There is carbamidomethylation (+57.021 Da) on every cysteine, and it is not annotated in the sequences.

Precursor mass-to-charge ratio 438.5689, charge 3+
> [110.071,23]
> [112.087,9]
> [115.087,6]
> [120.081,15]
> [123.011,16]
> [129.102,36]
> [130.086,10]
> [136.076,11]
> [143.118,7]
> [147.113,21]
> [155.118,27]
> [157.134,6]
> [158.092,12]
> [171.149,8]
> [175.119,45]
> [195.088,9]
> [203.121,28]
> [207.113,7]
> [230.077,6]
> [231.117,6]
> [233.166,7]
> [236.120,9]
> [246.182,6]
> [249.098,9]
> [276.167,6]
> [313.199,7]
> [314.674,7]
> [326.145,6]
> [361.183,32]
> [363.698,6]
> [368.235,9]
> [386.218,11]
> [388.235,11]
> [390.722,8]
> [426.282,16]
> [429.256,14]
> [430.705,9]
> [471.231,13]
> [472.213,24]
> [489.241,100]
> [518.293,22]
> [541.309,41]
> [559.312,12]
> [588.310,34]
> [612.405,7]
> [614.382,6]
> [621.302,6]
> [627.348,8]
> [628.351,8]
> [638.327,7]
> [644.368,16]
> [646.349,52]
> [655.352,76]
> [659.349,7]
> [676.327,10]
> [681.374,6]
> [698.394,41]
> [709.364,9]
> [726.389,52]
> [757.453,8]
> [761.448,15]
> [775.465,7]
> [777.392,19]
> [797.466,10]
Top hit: RVGLDNAVQGER (confidence 0.99)
Mods: none
Formula: C53H92N20O19
Calculated monoisotopic mass: 1312.6848 Da
Mass error: +0.1 ppm
Share of listed intensity explained: 51%
Backbone bonds with an ion: 8 of 11
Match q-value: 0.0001
Species: Dehalobacter restrictus
Precursor neutral mass: 1312.685 Da
Peak labels:
imm. R-NH3: 112.09
b2-NH3 2+: 120.08
y1-NH3: 158.09
y1: 175.12
int DN: 230.08
y4-H2O 2+: 236.12
b3: 313.20
y3: 361.18
b7 2+: 363.70
b4: 426.28
y4-H2O: 471.23
y4-NH3: 472.21
y4: 489.24
b5: 541.31
y5: 588.31
b6-NH3: 638.33
b6: 655.35
y6: 659.35
a7: 698.39
b7-NH3: 709.36
b7: 726.39

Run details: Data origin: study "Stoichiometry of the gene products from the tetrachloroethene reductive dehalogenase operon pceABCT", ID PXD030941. Organism(s): Dehalobacter restrictus. The digesting enzyme was trypsin. Run on Orbitrap Exploris 480, fragmented with HCD.